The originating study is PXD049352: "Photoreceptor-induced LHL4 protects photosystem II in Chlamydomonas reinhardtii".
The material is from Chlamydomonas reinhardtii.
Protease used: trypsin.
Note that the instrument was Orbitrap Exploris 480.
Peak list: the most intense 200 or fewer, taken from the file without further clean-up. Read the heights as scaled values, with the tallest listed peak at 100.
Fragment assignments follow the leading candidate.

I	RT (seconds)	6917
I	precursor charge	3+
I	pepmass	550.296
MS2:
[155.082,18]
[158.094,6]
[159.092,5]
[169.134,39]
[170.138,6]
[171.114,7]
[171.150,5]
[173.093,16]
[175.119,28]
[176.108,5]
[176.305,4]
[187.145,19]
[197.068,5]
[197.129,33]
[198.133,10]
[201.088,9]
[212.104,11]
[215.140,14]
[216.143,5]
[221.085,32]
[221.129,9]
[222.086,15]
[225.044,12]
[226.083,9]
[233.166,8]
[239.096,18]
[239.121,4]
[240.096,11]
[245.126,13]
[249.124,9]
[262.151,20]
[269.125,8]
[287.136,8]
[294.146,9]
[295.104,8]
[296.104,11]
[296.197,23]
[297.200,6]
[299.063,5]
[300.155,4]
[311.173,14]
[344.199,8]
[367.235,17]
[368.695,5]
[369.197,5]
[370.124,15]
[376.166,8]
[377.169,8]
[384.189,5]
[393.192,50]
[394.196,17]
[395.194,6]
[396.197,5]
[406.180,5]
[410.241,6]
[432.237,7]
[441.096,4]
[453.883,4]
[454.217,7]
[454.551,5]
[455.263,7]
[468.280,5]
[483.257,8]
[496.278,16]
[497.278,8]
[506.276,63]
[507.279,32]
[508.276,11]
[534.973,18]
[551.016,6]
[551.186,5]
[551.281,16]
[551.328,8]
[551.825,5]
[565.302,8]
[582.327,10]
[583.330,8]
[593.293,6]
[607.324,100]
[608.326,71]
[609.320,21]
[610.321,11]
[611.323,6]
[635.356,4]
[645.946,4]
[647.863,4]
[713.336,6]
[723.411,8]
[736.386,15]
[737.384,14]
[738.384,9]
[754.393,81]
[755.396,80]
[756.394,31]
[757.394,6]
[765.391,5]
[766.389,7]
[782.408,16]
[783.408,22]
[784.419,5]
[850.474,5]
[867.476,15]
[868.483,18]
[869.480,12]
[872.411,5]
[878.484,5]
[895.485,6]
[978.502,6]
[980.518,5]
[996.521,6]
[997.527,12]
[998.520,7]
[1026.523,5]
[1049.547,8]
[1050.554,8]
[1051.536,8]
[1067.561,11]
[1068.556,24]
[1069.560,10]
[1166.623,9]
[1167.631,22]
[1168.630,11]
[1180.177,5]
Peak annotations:
155.08 → b_2-H2O
158.09 → y_1-NH3
169.13 → PV-CO internal
170.14 → PV-CO internal iso1
171.11 → VA internal
173.09 → b_2
175.12 → y_1
187.15 → TL-CO internal
197.13 → PV internal
198.13 → PV internal iso1
201.09 → AE internal
212.10 → NP internal
215.14 → TL internal
216.14 → TL internal iso1
221.13 → FT-CO internal
245.13 → y_2-NH3
249.12 → FT internal
262.15 → y_2
269.13 → b_3-H2O
287.14 → b_3
296.20 → PVV internal
297.20 → PVV internal iso1
300.16 → VAE internal
311.17 → NPV internal
367.24 → PVVA internal
368.70 → y_6-H2O++
369.20 → y_6-H2O++ iso1
376.17 → y_3-NH3
384.19 → b_4
393.19 → y_3
394.20 → y_3 iso1
410.24 → NPVV internal
455.26 → a_5
483.26 → b_5
496.28 → PVVAE internal
497.28 → PVVAE internal iso1
506.28 → y_4
507.28 → y_4 iso1
565.30 → b_6-NH3
582.33 → b_6
583.33 → b_6 iso1
607.32 → y_5
608.33 → y_5 iso1
635.36 → b_7-H2O
736.39 → y_6-H2O
737.38 → y_6-H2O iso1
738.38 → y_6-H2O iso2
754.39 → y_6
755.40 → y_6 iso1
756.39 → y_6 iso2
757.39 → y_6 iso3
782.41 → b_8
867.48 → y_7
895.49 → b_9
978.50 → y_8-H2O
996.52 → y_8
1049.55 → y_9-H2O
1050.55 → y_9-H2O iso1
1067.56 → y_9
1166.62 → y_10
Proposed peptide: ATNPVVAEIFTLMSR, probability 99%
PTMs: none
Explained intensity: 66%
Backbone bonds with an ion: 13 of 14
Order taken from the database: A1-T2